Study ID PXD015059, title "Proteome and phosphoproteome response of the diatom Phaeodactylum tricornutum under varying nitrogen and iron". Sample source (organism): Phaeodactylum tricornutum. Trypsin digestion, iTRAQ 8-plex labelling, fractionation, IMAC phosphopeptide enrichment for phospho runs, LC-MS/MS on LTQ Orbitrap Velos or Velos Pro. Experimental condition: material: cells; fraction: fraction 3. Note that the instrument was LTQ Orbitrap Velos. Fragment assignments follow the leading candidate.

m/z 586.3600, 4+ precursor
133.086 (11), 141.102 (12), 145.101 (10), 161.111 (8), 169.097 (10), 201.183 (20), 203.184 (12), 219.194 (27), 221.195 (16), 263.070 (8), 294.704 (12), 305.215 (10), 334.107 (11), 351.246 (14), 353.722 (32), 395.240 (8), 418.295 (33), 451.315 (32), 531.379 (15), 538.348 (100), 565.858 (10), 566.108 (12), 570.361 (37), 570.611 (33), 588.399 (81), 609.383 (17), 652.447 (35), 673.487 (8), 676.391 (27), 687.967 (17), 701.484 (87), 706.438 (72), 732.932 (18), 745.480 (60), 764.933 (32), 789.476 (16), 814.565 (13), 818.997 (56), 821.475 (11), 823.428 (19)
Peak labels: 451.315 -> y1; 538.348 -> y2; 609.383 -> y3; 706.438 -> y4; 353.722 -> y4²⁺; 764.933 -> y9²⁺; 821.475 -> y10²⁺; 418.295 -> b1; 531.379 -> b2; 588.399 -> b3; 701.484 -> b4; 814.565 -> b5; 652.447 -> b7²⁺; 687.967 -> b8²⁺; 745.480 -> b9²⁺; 818.997 -> b10²⁺; 789.476 -> y5-CH4SO; 732.932 -> y9-CH4SO²⁺; 673.487 -> a4; 570.361 -> precursor-CH4SO⁴⁺; 141.102 -> internal-PA-CO; 169.097 -> internal-PA; 263.070 -> internal-DM(+15.99); 334.107 -> internal-ADM(+15.99); 676.391 -> internal-GK(+304.21)AD; 305.215 -> cleaved tag; 570.611 -> precursor-CH4SO⁴⁺ 13C
Interpretation: (+304.21)-ILGLLGK(+304.21)ADM(+15.99)PASK(+304.21) [high, 99%]
Modified residues: an iTRAQ 8-plex tag on the N-terminus, an iTRAQ 8-plex tag on K7, oxidation on M10 and an iTRAQ 8-plex tag on K14
Molecular formula: C84[13C]21H184N25[15N]3O28S
Calculated monoisotopic mass: 2341.4171 Da
Matched intensity: 83%
Bonds covered: 12 of 13
Measured neutral mass: 2341.411 Da
Residues the ladder does not order: G6-K7